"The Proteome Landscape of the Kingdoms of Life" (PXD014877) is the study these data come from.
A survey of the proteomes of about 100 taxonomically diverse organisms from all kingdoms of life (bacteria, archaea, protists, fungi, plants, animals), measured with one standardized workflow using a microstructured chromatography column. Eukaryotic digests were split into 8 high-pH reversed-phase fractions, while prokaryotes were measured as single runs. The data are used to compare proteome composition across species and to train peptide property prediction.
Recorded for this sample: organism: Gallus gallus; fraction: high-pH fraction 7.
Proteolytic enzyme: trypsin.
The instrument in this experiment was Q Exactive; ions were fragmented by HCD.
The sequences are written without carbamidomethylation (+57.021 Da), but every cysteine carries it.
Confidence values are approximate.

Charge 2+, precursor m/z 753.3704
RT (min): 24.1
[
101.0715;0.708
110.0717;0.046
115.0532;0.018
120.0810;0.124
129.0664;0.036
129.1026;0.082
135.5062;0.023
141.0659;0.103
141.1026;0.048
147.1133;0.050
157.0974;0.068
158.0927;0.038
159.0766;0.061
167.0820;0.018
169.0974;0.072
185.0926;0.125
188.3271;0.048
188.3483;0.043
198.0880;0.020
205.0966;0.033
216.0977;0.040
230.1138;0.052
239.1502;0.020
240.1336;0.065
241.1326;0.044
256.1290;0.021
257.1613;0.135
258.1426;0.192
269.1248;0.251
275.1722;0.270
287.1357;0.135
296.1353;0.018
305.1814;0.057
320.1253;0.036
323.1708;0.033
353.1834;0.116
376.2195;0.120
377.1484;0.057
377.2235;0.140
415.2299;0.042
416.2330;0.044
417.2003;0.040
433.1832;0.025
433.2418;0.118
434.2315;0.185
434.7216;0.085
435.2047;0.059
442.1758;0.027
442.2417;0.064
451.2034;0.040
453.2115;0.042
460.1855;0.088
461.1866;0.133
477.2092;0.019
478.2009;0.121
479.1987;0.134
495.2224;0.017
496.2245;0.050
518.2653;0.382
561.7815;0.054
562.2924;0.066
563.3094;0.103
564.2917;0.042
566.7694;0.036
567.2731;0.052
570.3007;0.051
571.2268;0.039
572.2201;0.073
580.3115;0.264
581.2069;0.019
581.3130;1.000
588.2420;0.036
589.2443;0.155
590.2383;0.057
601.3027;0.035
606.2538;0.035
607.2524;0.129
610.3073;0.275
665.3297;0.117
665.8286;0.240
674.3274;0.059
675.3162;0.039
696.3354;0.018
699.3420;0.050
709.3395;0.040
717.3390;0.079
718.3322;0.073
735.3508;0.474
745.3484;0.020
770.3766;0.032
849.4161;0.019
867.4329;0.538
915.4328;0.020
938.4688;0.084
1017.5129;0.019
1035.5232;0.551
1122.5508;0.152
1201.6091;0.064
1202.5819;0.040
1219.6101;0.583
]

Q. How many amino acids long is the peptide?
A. 15 amino acid residues.

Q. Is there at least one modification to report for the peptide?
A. No reportable modification.

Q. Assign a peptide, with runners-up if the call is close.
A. {"ASQPSPAPAEQHGTK": "firm"}

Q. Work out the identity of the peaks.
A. [(101.0715, "Imm-Q"), (110.0717, "Imm-H"), (129.1026, "y1-H2O"), (141.0659, "b2-H2O"), (147.1133, "y1"), (159.0766, "b2"), (240.1336, "internal-APA"), (256.1290, "internal-SPA"), (269.1248, "b3-H2O"), (287.1357, "b3"), (296.1353, "internal-HGT"), (305.1814, "y3"), (353.1834, "internal-PSPA"), (442.2417, "y4"), (453.2115, "b5-H2O"), (518.2653, "y10++"), (561.7815, "y11++"), (570.3007, "y5"), (601.3027, "y12-H2O++"), (610.3073, "y12++"), (665.3297, "y13-H2O++"), (665.8286, "y13-NH3++"), (699.3420, "y6"), (709.3395, "y14-NH3++"), (770.3766, "y7"), (849.4161, "y8-H2O"), (867.4329, "y8"), (938.4688, "y9"), (1017.5129, "y10-H2O"), (1035.5232, "y10"), (1122.5508, "y11"), (1202.5819, "y12-NH3"), (1219.6101, "y12")]

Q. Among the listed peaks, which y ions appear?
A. y1, y3, y4, y5, y6, y7, y8, y9, y10, y11 and y12.

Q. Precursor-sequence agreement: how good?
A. The error is -0.5 ppm, given a calculated m/z of 753.3708.

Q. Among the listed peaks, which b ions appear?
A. b2 and b3.

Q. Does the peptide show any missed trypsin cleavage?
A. No missed cleavages.